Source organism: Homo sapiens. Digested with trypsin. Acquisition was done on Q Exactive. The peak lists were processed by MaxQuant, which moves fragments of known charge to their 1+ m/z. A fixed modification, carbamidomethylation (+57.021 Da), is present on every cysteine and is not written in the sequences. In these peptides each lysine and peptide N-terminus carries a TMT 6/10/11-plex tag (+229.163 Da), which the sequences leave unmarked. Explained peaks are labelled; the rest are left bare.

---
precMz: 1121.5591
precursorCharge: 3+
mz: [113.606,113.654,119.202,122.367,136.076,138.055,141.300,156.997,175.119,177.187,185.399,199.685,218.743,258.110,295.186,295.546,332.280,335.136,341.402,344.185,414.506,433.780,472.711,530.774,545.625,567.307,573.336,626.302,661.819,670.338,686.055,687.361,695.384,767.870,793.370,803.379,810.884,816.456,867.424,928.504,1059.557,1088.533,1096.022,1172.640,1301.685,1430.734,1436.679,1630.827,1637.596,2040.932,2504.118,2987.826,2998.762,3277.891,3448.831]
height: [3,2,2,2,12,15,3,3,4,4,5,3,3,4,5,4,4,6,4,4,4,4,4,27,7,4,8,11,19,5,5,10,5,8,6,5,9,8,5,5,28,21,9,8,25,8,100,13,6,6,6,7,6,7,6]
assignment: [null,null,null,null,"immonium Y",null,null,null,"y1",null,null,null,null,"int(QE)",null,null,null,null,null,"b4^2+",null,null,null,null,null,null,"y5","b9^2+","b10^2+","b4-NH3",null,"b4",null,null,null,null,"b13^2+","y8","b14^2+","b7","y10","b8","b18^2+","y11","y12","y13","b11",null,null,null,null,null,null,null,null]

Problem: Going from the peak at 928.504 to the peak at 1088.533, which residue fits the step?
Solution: The separation is 160.029, consistent with cysteine (C) with carbamidomethylation at residue mass 160.031.

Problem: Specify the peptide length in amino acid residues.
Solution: Residues: 29.

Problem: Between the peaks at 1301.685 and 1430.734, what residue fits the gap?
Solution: Subtraction gives 129.049, which matches the residue mass of glutamate (E) (129.043).

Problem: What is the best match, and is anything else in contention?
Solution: REGDVAACYANPSLAQEELGWTAALGLDR
Estimated probability: 99%

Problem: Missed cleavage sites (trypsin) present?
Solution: Missed cleavages: 1; C-terminal to R1.